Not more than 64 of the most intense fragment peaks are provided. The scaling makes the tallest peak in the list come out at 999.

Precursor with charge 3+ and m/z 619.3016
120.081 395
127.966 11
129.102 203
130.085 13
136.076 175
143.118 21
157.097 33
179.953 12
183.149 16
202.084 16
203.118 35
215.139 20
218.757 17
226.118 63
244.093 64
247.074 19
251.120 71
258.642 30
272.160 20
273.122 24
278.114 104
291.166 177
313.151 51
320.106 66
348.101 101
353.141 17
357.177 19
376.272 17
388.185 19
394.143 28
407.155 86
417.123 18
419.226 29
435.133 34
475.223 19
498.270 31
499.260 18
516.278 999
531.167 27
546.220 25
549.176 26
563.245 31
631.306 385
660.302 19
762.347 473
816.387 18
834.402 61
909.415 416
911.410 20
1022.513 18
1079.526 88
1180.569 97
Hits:
1) GVYNEITGLFMDPQSGK (firm)
Modifications: none
Chemical formula: C82H126N20O27S
Monoisotopic mass: 1854.8822 Da
Error: +0.4 ppm
Matched intensity: 87%
Backbone bonds with an ion: 11 of 16
Measured neutral mass: 1854.883 Da
Order not shown by the fragments: G1-V2, Y3-E5, S15-K17
Peak assignments: imm F = 120.081 | a2 = 129.102 | y1-NH3 = 130.085 | imm Y = 136.076 | b2 = 157.097 | int(IT) = 215.139 | int(PQ) = 226.118 | int(NE) = 244.093 | int(MD) = 247.074 | y5²⁺ = 258.642 | int(ITG) = 272.160 | int(QSG) = 273.122 | int(YN) = 278.114 | y3 = 291.166 | int(PQS) = 313.151 | int(NEI) = 357.177 | int(FMD) = 394.143 | int(YNE) = 407.155 | y4 = 419.226 | y5-H2O = 498.270 | y5 = 516.278 | b5-NH3 = 546.220 | b5 = 563.245 | y6 = 631.306 | y7 = 762.347 | b8-H2O = 816.387 | b8 = 834.402 | y8 = 909.415 | y10 = 1079.526 | y11 = 1180.569

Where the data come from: The study's record names Spodoptera frugiperda and Trichoplusia ni. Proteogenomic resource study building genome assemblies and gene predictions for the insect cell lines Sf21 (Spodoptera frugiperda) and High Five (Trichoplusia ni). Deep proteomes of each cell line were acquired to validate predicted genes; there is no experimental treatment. The digesting enzyme was trypsin. Fragment peaks have been charge-reduced to 1+ wherever their charge could be determined.